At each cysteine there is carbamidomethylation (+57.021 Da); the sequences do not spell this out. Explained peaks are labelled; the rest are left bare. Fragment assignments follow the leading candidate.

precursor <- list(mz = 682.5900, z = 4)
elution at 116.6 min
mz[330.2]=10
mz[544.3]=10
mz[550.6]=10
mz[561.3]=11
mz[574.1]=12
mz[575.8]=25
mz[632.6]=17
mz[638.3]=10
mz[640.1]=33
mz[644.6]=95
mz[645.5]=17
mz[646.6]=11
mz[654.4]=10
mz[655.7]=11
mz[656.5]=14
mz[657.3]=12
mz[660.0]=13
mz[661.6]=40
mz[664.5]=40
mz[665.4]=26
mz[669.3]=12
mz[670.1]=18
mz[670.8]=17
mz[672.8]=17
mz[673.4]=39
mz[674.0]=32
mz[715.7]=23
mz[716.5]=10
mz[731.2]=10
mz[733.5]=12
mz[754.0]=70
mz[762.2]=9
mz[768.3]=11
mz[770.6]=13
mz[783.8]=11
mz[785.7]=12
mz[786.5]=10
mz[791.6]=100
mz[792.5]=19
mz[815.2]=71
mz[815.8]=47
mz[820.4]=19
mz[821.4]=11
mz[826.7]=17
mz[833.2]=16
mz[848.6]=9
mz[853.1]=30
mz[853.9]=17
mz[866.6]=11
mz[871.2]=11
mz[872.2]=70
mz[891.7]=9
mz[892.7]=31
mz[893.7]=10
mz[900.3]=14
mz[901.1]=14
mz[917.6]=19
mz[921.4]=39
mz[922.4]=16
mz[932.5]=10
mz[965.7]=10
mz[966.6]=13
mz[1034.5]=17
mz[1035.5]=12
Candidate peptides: no peptide assigned
Precursor neutral mass: 2726.331 Da

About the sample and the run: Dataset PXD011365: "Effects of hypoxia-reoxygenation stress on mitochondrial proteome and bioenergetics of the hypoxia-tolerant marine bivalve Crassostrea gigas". Sampled organism(s): Magallana gigas. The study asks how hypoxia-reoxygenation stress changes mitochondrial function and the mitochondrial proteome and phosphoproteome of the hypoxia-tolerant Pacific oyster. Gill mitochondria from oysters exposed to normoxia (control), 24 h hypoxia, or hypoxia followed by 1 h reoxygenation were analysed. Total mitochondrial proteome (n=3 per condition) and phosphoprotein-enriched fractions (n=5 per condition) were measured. Conditions of this sample: material: gill mitochondria; extract: phosphoprotein-enriched mitochondrial proteins. Protease used: trypsin. The peptide ions were fragmented by CID. Fragment tolerance: 0.5 m/z.